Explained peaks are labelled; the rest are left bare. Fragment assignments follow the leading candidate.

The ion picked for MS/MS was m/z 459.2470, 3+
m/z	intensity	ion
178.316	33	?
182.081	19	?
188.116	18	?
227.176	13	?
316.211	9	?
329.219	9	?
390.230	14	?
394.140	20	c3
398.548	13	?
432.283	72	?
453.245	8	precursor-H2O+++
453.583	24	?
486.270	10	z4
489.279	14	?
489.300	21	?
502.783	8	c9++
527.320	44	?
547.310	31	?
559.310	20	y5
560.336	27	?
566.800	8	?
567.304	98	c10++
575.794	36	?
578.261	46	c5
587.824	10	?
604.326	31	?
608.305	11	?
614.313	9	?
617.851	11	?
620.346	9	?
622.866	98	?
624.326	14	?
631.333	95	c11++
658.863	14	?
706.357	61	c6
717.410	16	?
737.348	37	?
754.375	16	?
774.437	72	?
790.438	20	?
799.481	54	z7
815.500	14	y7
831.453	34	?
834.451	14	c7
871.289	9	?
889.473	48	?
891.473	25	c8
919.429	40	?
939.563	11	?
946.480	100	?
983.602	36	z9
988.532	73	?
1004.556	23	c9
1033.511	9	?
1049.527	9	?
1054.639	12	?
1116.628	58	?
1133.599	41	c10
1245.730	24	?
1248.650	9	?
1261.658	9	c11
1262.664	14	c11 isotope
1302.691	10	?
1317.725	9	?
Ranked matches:
1. TDC[Carbamidomethyl]AIKKGLEQL 99%
Modifications: carbamidomethylation on C3
Chemical formula: C58H102N16O20S
Theoretical neutral mass: 1374.7177 Da
Precursor error: +1.1 ppm
Explained intensity: 33%
Organism: Homo sapiens
Precursor neutral mass: 1374.719 Da

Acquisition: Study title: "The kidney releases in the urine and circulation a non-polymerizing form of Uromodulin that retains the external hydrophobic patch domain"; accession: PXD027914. Source organism: Homo sapiens. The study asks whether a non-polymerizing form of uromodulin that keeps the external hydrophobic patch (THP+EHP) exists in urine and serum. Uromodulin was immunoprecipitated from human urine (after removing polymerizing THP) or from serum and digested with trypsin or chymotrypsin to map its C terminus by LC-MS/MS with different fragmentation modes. Sample conditions: method: Orbitrap Fusion Lumos, chymotrypsin digest, EThcD. The protease here was chymotrypsin. Precursor fragmentation: EThcD.